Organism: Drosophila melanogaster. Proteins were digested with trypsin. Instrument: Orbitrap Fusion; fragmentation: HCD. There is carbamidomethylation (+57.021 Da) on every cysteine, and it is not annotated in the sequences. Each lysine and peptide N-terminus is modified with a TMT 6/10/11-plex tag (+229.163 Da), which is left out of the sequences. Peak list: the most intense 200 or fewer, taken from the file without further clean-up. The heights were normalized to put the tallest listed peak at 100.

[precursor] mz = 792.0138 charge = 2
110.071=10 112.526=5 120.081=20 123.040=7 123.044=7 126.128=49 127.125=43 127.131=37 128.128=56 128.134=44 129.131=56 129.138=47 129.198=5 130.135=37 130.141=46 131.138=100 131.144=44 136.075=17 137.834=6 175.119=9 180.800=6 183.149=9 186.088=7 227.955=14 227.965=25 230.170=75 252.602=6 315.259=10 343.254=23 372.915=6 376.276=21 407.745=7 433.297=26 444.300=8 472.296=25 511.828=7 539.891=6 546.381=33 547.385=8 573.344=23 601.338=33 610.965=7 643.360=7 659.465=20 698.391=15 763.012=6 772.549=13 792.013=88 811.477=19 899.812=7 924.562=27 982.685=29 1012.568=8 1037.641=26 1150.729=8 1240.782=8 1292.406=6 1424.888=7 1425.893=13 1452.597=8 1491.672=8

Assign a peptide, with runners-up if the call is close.
#1 LQ(+0.98)EPLLLLGK	99%

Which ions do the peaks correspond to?
126.13: tag reporter
127.13: tag reporter
127.13: tag reporter
128.13: tag reporter
128.13: tag reporter
129.13: tag reporter
129.14: tag reporter
130.14: tag reporter
130.14: tag reporter
131.14: tag reporter
131.14: tag reporter
230.17: whole tag
315.26: a1
343.25: b1
376.28: y1
433.30: y2
444.30: a2
472.30: b2
546.38: y3
547.39: y3 isotope
573.34: a3
601.34: b3
659.47: y4
698.39: b4
772.55: y5
792.01: p++
811.48: b5
924.56: b6
982.69: y7
1037.64: b7
1150.73: b8

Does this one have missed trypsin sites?
No site was missed.